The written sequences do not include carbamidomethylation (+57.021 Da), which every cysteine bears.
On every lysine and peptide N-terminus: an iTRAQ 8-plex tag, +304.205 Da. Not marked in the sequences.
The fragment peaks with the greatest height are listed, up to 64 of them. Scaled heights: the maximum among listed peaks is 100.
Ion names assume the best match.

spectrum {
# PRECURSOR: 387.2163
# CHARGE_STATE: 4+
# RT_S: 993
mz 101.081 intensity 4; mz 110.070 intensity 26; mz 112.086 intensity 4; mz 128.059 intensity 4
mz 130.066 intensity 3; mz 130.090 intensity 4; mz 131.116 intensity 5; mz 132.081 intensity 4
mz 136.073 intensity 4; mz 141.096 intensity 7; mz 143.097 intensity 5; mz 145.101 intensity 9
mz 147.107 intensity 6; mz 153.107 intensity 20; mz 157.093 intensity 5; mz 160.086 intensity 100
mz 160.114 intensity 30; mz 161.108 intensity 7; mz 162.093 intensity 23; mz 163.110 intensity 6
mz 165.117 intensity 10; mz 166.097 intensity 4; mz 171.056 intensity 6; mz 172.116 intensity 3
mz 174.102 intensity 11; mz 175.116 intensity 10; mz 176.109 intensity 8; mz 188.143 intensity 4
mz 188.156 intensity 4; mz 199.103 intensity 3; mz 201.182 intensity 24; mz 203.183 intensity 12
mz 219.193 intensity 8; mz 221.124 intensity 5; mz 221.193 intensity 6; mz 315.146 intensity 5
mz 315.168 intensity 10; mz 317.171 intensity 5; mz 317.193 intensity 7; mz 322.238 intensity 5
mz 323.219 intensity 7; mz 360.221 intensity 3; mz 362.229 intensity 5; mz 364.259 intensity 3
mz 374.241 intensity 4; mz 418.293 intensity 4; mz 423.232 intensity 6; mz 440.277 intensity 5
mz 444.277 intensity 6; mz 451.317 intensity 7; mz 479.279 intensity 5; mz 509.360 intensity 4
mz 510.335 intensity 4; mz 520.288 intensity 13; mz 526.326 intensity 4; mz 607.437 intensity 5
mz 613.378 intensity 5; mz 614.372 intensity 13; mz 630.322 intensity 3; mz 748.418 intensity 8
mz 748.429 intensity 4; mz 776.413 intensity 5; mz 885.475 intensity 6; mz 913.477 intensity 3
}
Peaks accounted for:
110.07  H immonium
112.09  R-NH3 immonium
175.12  y1
317.19  y5++
423.23  y3
520.29  y4
748.42  a4
776.41  b4
885.48  a5
913.48  b5
Putative peptide: RGEEHLPTFR (90%)
Mods: only the fixed ones
Molecular formula: C61[13C]7H108N21[15N]O19
Matched intensity: 16%
Backbone bonds with an ion: 5 of 9
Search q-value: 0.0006
Protein match: Sestrin-3 (Sesn3, Q9CYP7)
Protein positions: 341-350
Measured neutral mass: 1544.836 Da
Order not fixed by the main ion series: R1-E4, T8-F9

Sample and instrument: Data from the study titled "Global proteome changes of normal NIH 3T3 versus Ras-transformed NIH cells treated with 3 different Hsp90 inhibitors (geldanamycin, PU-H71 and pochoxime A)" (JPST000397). The sample was obtained from Mus musculus. Sample conditions: material: cultured fibroblast cells; time: 24 h treatment; medium: DMEM with 10% fetal bovine serum; mixed in run: normal NIH-3T3 and Ras-transformed NIH-3T3 cells treated with vehicle (DMSO), geldanamycin, PU-H71 or pochoxime A. The peptides come from proteins digested with trypsin. Acquired on TripleTOF 5600.